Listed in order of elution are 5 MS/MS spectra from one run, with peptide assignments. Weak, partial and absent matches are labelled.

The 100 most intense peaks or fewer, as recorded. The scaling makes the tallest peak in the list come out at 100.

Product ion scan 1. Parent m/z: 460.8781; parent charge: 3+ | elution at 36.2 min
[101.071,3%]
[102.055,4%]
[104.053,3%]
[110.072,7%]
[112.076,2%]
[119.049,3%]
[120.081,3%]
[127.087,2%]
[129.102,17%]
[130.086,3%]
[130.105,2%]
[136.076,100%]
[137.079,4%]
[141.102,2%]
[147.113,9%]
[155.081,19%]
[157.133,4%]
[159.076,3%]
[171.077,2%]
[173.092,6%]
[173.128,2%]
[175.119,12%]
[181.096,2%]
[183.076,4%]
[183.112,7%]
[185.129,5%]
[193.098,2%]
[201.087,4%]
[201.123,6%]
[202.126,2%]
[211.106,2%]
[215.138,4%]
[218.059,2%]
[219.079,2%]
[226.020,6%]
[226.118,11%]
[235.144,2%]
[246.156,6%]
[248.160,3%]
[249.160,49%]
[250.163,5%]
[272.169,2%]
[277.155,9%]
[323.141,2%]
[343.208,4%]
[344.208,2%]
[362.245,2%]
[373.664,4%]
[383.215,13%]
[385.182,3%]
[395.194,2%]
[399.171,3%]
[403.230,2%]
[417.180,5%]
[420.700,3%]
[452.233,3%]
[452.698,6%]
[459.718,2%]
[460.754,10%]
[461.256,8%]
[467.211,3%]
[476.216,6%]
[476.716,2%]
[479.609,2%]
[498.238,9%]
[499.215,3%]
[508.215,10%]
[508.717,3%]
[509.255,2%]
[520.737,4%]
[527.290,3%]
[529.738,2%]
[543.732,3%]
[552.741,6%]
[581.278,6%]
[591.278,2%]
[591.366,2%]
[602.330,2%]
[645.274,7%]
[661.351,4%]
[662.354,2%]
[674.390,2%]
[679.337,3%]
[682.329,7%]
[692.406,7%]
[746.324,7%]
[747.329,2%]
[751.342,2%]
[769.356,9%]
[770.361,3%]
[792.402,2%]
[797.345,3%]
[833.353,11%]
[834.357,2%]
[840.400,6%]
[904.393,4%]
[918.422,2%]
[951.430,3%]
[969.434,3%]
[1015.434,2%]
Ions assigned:
y1+ +R: 175.119
y2+ +A: 246.156
y3+ +H: 383.215
y4+ +D: 498.238
y5+ +M[+15.9949]: 645.274
y5++: 323.141
y6+ +T: 746.324
y6++: 373.664
y7+ +S: 833.353
y7++: 417.180
y8+ +A: 904.393
y8++: 452.698
y10++ +AT[+27.9949]: 552.741
b2+ +YL: 277.155
y5-CH4SO+: 581.278
y6-CH4SO+: 682.329
y7-CH4SO+: 769.356
y7-CH4SO++: 385.182
y8-CH4SO+: 840.400
y8-CH4SO++: 420.700
y9-CH4SO+: 969.434
y9-H2O+: 1015.434
y9-H2O++: 508.215
y10-CH4SO++: 520.737
y10-H2O++: 543.732
a2+: 249.160
internal-LA-CO: 157.133
internal-AS: 159.076
internal-AT[+27.9949]-CO: 173.092
internal-AT[+27.9949]-H2O: 183.076
internal-LA: 185.129
internal-AT[+27.9949]: 201.087
immonium M: 104.053
immonium H: 110.072
immonium Y: 136.076
immonium Y isotope: 137.079
a2+ isotope: 250.163
y9-H2O++ isotope: 508.717
y6+ isotope: 747.329
y7-CH4SO+ isotope: 770.361
y7+ isotope: 834.357
Peptide: YLAT[+27.9949]ASTM[+15.9949]DHAR
Conf.: high, 85%
PTMs: formylation on T4 and oxidation on M8
Protein's organism: Mus musculus
Neutral mass: 1379.612 Da
Residues whose order the peaks leave open: Y1-L2, A3-T4

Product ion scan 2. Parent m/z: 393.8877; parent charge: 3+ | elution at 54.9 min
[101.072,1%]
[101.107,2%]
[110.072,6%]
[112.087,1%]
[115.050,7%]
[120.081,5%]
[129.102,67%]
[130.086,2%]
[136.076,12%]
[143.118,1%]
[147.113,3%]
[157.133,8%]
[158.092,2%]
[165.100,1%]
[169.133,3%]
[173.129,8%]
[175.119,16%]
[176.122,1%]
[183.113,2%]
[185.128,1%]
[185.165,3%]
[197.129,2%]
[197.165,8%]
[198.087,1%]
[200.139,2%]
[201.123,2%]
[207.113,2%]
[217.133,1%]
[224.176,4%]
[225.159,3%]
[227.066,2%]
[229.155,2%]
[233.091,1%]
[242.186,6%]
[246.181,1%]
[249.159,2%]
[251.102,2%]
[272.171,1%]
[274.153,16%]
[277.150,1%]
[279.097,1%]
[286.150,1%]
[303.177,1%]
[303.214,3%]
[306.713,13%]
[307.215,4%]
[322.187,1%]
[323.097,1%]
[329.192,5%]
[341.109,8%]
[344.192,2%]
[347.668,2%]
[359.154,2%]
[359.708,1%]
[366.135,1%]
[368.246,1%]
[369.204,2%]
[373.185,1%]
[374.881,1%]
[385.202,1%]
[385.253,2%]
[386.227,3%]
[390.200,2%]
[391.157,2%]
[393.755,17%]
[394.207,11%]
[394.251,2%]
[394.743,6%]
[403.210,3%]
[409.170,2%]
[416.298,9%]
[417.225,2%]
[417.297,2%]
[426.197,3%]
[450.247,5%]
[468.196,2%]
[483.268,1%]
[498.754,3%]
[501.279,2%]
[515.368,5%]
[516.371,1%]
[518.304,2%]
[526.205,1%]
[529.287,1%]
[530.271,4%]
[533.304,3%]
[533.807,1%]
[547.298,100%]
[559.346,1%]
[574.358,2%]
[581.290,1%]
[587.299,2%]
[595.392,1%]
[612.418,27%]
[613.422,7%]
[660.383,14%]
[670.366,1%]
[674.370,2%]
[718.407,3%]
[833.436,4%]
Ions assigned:
y1+ +R: 175.119
y2+ +K: 303.214
y3+ +L: 416.298
y4+ +V: 515.368
y5+ +P: 612.418
y5++: 306.713
y9++: 533.304
y10+++ +G: 374.881
b2+ +GG: 115.050
b4+ +Q[-17.0265]D: 341.109
y1-NH3+: 158.092
y3-NH3++: 200.139
y5-NH3+: 595.392
b4-H2O+: 323.097
a3+: 198.087
immonium K: 101.107
immonium R-NH3: 112.087
y1+ isotope: 176.122
y5++ isotope: 307.215
y4+ isotope: 516.371
y9++ isotope: 533.807
y5+ isotope: 613.422
Peptide: GGQ[-17.0265]DNIPVLKR
Conf.: low, 55%
Competing matches: GGQDN[-17.0265]IPVLKR (very low, 20%)
Neutral mass: 1178.641 Da

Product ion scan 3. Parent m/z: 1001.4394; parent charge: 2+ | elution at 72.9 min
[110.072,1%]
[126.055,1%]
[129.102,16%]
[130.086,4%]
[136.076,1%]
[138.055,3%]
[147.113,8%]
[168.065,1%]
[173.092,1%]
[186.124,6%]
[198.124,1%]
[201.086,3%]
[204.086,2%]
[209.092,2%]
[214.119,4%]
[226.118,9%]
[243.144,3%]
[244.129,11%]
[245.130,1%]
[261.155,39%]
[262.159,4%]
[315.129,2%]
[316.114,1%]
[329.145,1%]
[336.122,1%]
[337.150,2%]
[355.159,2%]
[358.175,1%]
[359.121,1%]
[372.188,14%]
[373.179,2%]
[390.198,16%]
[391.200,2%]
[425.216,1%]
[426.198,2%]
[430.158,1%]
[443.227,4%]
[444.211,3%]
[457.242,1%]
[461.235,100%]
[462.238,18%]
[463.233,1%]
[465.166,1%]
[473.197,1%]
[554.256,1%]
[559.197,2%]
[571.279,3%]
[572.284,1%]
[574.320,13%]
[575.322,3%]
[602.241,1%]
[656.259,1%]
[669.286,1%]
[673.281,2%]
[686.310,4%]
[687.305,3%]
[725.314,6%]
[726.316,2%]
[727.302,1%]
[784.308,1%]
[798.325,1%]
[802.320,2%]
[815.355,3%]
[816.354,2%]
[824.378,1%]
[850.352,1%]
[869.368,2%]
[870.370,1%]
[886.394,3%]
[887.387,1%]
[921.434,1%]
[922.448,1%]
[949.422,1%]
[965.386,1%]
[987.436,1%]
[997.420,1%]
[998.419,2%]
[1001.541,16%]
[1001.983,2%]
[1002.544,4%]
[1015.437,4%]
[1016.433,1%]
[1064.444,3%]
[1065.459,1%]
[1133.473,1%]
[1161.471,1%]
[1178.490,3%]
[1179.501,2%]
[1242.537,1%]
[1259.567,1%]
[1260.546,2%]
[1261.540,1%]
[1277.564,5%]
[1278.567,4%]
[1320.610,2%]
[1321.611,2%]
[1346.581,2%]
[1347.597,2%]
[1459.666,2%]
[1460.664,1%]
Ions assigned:
y1+ +K: 147.113
y2+ +N: 261.155
y3+ +E: 390.198
y4+ +A: 461.235
y5+ +I: 574.320
y6+ +C[+47.9847]: 725.314
y7+ +V: 824.378
y8+ +Y: 987.436
b2+ +NV: 214.119
b3+ +D: 329.145
b4+ +K: 457.242
b5+ +N: 571.279
b6+ +D: 686.310
b7+ +E: 815.355
b8+ +A: 886.394
b9+ +E: 1015.437
b10+ +Y: 1178.490
b11+ +V: 1277.564
y1-H2O+: 129.102
y1-NH3+: 130.086
y2-H2O+: 243.144
y2-NH3+: 244.129
y3-H2O+: 372.188
y4-H2O+: 443.227
y4-NH3+: 444.211
b5-NH3+: 554.256
b6-NH3+: 669.286
b7-NH3+: 798.325
b8-NH3+: 869.368
b9-H2O+: 997.420
b10-NH3+: 1161.471
b11-H2O+: 1259.567
b11-NH3+: 1260.546
a2+: 186.124
internal-EA-CO: 173.092
internal-EA: 201.086
internal-AEN: 315.129
internal-DEA: 316.114
internal-C[+47.9847]IA: 336.122
internal-DKN: 358.175
internal-NDE: 359.121
internal-NDEA: 430.158
internal-C[+47.9847]IAE: 465.166
internal-DKND: 473.197
immonium Y: 136.076
y2-NH3+ isotope: 245.130
y2+ isotope: 262.159
y3+ isotope: 391.200
y4+ isotope: 462.238
b5+ isotope: 572.284
y5+ isotope: 575.322
y6+ isotope: 726.316
b7+ isotope: 816.354
b8-NH3+ isotope: 870.370
b9+ isotope: 1016.433
b10+ isotope: 1179.501
b11-NH3+ isotope: 1261.540
b11+ isotope: 1278.567
Peptide: NVDKNDEAEYVC[+47.9847]IAENK
Conf.: high, 90%
PTMs: trioxidation on C12
Protein's organism: Mus musculus
Neutral mass: 2000.864 Da
Residues whose order the peaks leave open: N1-V2

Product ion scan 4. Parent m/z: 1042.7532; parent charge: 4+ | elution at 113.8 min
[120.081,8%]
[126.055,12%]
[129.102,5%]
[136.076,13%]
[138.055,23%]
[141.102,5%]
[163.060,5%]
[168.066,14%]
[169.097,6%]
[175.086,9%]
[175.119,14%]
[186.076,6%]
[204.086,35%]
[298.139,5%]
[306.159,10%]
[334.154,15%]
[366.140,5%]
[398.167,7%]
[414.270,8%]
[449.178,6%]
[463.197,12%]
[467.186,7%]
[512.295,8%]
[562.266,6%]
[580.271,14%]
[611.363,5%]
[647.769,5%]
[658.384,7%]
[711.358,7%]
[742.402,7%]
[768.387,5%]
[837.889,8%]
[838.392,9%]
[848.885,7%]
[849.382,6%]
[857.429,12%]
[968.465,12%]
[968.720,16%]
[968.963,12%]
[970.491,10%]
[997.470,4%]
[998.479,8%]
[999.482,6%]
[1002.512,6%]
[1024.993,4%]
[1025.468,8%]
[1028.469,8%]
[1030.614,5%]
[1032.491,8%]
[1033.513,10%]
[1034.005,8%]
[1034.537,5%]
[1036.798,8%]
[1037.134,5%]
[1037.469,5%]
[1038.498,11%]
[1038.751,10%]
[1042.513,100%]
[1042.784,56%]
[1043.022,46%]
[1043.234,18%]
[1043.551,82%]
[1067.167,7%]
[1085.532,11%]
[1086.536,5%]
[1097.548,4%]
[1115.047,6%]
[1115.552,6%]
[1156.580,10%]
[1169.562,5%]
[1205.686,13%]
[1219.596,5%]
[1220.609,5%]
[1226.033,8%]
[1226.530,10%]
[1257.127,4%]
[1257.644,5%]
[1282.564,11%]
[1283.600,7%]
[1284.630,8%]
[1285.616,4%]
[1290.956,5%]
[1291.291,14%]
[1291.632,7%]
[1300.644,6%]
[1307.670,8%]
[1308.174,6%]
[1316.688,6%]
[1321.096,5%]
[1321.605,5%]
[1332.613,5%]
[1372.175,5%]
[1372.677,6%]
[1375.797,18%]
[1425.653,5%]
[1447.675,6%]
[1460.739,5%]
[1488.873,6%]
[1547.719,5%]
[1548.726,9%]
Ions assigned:
y1+ +R: 175.119
y4+ +HLS: 512.295
y5+ +V: 611.363
y6+ +M: 742.402
y7+ +D: 857.429
y9+ +DL: 1085.532
y10+ +A: 1156.580
y18+++: 711.358
y19++ +P: 1115.047
y22++ +GKV: 1257.127
y23++ +T: 1307.670
y24++ +E: 1372.175
y34+++: 1290.956
y34++++: 968.465
y36++++ +PE: 1024.993
b2+ +AP: 169.097
b3+ +E: 298.139
b12-H2O++: 647.769
a2+: 141.102
p-NH3++++: 1038.498
immonium Y: 136.076
y34++++ isotope: 968.720
y34++++ 2nd isotope: 968.963
p-NH3++++ isotope: 1038.751
y9+ isotope: 1086.536
y19++ isotope: 1115.552
y34+++ isotope: 1291.291
y34+++ 2nd isotope: 1291.632
y23++ isotope: 1308.174
y24++ isotope: 1372.677
Peptide: APEPN[+0.9840]NHTEYASIETGKVPRPEDTLTYADLDMVHLSR
Conf.: low, 40%
Competing matches: APEPNN[+0.9840]HTEYASIETGKVPRPEDTLTYADLDMVHLSR (low, 40%)
Neutral mass: 4166.984 Da

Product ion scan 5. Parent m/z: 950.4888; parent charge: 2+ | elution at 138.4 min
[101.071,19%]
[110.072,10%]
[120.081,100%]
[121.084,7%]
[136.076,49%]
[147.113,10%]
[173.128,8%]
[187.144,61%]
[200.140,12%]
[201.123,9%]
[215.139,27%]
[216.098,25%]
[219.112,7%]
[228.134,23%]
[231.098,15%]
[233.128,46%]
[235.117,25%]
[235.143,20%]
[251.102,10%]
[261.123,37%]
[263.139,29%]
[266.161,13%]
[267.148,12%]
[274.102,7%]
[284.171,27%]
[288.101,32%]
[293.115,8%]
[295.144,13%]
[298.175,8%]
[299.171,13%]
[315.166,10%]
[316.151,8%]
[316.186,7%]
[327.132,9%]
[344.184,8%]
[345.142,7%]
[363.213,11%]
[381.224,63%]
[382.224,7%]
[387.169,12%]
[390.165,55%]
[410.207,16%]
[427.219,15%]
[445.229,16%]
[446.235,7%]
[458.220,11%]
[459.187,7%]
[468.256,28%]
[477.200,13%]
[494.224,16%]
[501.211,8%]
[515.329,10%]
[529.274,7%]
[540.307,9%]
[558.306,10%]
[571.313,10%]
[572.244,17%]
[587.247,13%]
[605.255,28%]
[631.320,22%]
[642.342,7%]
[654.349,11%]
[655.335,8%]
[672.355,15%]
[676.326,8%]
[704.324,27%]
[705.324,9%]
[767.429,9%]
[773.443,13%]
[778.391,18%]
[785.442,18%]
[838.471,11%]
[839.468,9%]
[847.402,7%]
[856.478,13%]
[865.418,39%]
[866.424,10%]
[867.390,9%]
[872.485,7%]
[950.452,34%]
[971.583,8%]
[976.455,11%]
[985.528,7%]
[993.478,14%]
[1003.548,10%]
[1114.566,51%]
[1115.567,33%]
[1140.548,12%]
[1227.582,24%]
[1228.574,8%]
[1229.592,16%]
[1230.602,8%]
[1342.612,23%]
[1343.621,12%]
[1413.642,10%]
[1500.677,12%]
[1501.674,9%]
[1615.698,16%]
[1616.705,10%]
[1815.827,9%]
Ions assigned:
y1+ +K: 147.113
y7+: 773.443
y9+ +VV: 971.583
b2+ +[+27.9949]-MQ: 288.101
b3+ +V: 387.169
b4+ +N: 501.211
b5+ +A: 572.244
immonium Q: 101.071
Peptide: [+27.9949]-MQVNAEEVVVGDLVEIK
Conf.: low, 40%
Neutral mass: 1898.963 Da

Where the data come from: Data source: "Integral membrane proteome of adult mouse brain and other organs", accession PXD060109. Sampled organism(s): Mus musculus. Recorded for this sample: genotype: wild type; material: forebrain; extract: integral membrane fraction (carbonate-extracted); time: adult. The peptides result from digestion with trypsin.